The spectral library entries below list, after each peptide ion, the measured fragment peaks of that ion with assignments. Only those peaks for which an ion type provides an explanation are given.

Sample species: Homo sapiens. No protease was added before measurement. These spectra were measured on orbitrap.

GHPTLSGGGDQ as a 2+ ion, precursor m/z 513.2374
84.045 30 Imm-Q-NH3
86.097 19 Imm-L/I
87.056 3 int(GG-CO)
88.040 14 Imm-D
101.071 12 Imm-Q
110.072 10 Imm-H
115.051 4 int(GG)
130.050 49 y1-NH3+
147.077 100 y1+
167.093 5 a2+
172.072 3 int(GGG)
173.056 8 int(GD)
195.088 38 b2+
230.078 6 int(GGD)
244.093 6 y2-H2O+
245.078 8 y2-NH3+
262.103 20 y2+
287.098 5 int(GGGD)
393.188 4 b4+
399.224 4 int(PTLS)
488.262 10 b5-H2O+
506.271 12 b5+
593.301 6 b6+
650.324 4 b7+
707.342 12 b8+
764.369 17 b9+
879.394 16 b10+
Estimated probability: 99%

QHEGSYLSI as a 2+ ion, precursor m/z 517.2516
86.097 100 Imm-L/I
101.071 2 a1+
102.056 1 Imm-E
110.072 6 Imm-H
132.102 44 y1+
136.076 16 Imm-Y
201.124 16 y2-H2O+
219.134 58 y2+
248.114 7 b2-H2O+
249.098 12 b2-NH3+
266.126 5 b2+
267.109 2 int(HE)
314.208 2 y3-H2O+
377.156 1 b3-H2O+
378.142 3 b3-NH3+
395.166 3 b3+
435.164 4 b4-NH3+
521.207 3 b5-H2O+
522.192 10 b5-NH3+
539.222 4 b5+
674.291 4 a6+
684.271 22 b6-H2O+
702.285 21 b6+
787.370 3 a7+
797.358 5 b7-H2O+
798.349 3 b7-NH3+
815.369 12 b7+
902.397 2 b8+
Estimated probability: 99%